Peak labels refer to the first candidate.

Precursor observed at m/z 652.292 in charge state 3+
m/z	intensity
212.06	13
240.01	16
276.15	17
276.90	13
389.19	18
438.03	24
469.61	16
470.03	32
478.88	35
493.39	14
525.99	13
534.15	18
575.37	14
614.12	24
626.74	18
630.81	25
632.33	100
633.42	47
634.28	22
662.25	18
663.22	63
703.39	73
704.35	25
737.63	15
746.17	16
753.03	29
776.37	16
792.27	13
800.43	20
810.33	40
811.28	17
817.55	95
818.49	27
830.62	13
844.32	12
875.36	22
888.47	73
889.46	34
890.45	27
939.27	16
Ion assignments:
389.19 y3 +LTR
575.37 y4 +W
632.33 y5 +G
703.39 y6 +A
817.55 y7 +N
888.47 y8 +A
663.22 b5
810.33 b6 +M(ox)
939.27 b7 +E
470.03 b7(2+)
626.74 b10(2+) +QAN
662.25 b11(2+) +A
800.43 y7-NH3
792.27 b6-H2O
276.15 y2 or b2
534.15 b4 or b8(2+)
633.42 y5 13C
704.35 y6 13C
811.28 b6 13C
818.49 y7 13C
889.46 y8 13C
Best candidate: KM(ox)EEEM(ox)EQANAGWLTR
Estimated probability: 0.99
PTMs: oxidation on M2 and oxidation on M6 | Calculated mass: 1953.8561 Da | Matched intensity: 68% | Precursor neutral mass: 1953.854 Da | Stretches of unproven order: K1-E5, L14-R16

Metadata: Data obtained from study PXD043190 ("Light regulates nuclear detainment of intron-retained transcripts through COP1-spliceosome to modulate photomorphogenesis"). Biological source: Arabidopsis thaliana. Sample details: genotype: DCS6 overexpression (YFP tag); treatment: immunoprecipitation bait DCS6 (YFP tag). For digestion, trypsin was used. For these measurements the instrument was Orbitrap Fusion and fragmentation was done by HCD. Fragment masses are of low resolution, good to about 0.5 m/z.